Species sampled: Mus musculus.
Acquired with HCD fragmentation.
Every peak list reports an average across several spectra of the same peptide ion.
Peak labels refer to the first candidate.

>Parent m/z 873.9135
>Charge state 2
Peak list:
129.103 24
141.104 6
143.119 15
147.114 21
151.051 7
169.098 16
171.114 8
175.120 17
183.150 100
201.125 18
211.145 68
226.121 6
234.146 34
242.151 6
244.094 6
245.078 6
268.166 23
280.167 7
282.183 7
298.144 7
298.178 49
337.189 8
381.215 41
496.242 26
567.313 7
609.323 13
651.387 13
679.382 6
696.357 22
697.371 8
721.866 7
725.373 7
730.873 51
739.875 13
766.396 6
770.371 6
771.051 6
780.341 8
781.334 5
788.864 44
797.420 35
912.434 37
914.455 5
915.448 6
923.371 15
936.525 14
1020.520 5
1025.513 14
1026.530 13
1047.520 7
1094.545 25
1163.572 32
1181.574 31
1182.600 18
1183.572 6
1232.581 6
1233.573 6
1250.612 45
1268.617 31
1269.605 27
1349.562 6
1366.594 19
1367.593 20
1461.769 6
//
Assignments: 129.103 [y1-H2O], 141.104 [int(AP-CO)], 143.119 [a2], 147.114 [y1], 169.098 [int(AP)], 171.114 [b2], 183.150 [int(PL-CO)], 201.125 [int(LS)], 211.145 [int(PL)], 234.146 [y2], 268.166 [b3], 280.167 [int(PLS-H2O)], 282.183 [int(APL)], 298.178 [int(PLS)], 381.215 [y3], 496.242 [y4], 609.323 [y5], 696.357 [y6], 697.371 [y6 M+1], 739.875 [y14-H3PO4²⁺], 780.341 [y14-NH3²⁺], 788.864 [y14²⁺], 912.434 [y8], 1025.513 [y9], 1026.530 [y9 M+1], 1094.545 [y10-H3PO4], 1181.574 [y11-H3PO4], 1233.573 [b12-H2O], 1349.562 [y12-NH3]
Possible sequences:
* VAPLSSS[Phospho]LDTSLDFSK - 0.75
* VAPLSS[Phospho]SLDTSLDFSK - 0.20
* VAPLS[Phospho]SSLDTSLDFSK - 0.05
From protein: UV radiation resistance-associated protein (Uvrag, Q8K245)
Protein positions: 543-558